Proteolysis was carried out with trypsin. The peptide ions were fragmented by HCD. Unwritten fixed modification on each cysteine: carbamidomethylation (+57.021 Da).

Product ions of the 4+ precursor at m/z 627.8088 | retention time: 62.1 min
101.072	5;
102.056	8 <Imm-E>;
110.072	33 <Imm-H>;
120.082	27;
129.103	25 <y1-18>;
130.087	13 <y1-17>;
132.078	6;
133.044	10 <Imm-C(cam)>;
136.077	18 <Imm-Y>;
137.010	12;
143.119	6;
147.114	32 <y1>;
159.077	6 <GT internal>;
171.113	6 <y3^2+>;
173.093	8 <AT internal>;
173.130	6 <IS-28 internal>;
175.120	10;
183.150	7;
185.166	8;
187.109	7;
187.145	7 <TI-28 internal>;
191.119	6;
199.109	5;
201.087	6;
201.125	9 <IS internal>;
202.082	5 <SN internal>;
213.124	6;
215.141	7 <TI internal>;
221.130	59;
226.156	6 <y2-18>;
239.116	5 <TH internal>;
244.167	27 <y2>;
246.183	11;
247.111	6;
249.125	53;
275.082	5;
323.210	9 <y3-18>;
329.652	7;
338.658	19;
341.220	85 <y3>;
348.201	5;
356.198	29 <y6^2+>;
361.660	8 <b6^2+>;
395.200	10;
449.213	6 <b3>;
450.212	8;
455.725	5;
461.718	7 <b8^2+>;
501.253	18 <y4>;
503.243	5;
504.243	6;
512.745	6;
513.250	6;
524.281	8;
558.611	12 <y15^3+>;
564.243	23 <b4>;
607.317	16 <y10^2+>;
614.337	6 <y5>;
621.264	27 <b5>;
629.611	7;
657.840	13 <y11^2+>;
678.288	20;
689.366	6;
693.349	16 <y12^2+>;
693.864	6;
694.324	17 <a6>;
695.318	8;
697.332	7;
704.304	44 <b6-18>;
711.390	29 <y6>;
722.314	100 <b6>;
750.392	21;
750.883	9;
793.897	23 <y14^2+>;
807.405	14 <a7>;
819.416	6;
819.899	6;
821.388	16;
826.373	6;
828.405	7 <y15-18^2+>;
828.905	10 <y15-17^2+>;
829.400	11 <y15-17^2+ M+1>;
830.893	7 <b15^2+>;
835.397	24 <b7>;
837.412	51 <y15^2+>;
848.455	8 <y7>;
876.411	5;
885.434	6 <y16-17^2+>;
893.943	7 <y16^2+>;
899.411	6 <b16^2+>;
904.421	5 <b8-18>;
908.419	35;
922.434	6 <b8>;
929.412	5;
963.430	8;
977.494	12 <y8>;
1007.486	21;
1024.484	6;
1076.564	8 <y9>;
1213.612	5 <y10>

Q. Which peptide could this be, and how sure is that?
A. RYEDGTISSNATHVEHPLCPPK (prob. 99%)

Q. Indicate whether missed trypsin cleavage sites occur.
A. The number of missed sites is 1: after R1.

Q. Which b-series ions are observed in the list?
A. b3, b4, b5, b6, b7, b8, b15 and b16.